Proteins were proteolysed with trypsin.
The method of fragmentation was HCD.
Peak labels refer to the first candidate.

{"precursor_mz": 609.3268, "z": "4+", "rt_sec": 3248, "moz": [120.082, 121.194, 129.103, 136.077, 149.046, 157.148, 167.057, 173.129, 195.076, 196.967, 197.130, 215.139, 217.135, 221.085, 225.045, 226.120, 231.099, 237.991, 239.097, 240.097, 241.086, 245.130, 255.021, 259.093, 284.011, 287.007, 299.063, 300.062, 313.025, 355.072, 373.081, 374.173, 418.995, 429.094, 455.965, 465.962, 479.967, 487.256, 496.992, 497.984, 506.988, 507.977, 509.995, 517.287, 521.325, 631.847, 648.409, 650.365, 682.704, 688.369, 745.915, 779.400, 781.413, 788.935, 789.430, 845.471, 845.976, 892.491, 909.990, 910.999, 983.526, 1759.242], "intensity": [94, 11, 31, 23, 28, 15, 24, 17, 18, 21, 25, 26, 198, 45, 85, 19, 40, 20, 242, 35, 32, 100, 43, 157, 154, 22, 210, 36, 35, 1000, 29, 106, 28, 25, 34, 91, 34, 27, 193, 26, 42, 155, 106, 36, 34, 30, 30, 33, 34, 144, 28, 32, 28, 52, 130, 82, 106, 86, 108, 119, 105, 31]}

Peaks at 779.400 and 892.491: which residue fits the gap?
The spacing of 113.091 matches leucine or isoleucine (L/I), whose residue mass is 113.084.

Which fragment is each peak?
y4 at 521.33; y5 +E at 650.37; y6 +E at 779.40; y7 +L at 892.49; y10++ +NQK at 631.85; y13++ +SNL at 788.94; y14++ +L at 845.47; y15++ +E at 909.99; y16++ +F at 983.53; y17+++ +P at 688.37; b2 +EE at 259.09; y1-H2O at 129.10; b2-H2O at 241.09; a2 at 231.10; PFE internal at 374.17; EIPF internal at 487.26; imm F at 120.08; y14++ iso1 at 845.98

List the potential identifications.
EEIPFELSNLNQKLEEFRAK (prob. 0.99)

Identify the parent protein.
Deuterosome assembly protein 1 (DEUP1, Q05D60), residues 130 to 149.